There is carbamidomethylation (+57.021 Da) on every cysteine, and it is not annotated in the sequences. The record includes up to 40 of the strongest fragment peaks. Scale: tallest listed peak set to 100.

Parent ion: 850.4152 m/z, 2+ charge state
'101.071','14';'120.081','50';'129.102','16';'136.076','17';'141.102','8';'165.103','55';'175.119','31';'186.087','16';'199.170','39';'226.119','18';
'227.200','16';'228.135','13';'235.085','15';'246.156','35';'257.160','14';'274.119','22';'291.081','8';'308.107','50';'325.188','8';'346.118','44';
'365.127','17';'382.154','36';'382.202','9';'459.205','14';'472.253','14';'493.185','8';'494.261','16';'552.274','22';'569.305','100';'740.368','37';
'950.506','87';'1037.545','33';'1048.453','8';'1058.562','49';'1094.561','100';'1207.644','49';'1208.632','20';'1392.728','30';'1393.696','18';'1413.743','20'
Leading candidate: FCGQLGSPLGNPPEAR
Assignment confidence: 99%
Mods: only the fixed ones; Elemental formula: C73H114N22O23S; Share of listed intensity explained: 64%; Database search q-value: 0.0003; Order not fixed by the main ion series: F1-C2, P8-L9, G10-N11, P13-E14
Interpreted peaks: 175.119 = y1, 246.156 = y2, 472.253 = y4, 569.305 = y5, 740.368 = y7, 950.506 = y9, 1037.545 = y10, 1094.561 = y11, 1207.644 = y12, 1392.728 = y14, 308.107 = b2, 365.127 = b3, 493.185 = b4, 552.274 = y5-NH3, 186.087 = internal GQ, 346.118 = internal CGQ, 459.205 = internal CGQL, 101.071 = immonium Q, 120.081 = immonium F

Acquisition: The sample was obtained from Canis lupus familiaris. The sample: material: serum; extract: SCX elution 100 mM NH4HCO3. Proteins were cut into peptides with trypsin. Instrument: Q Exactive.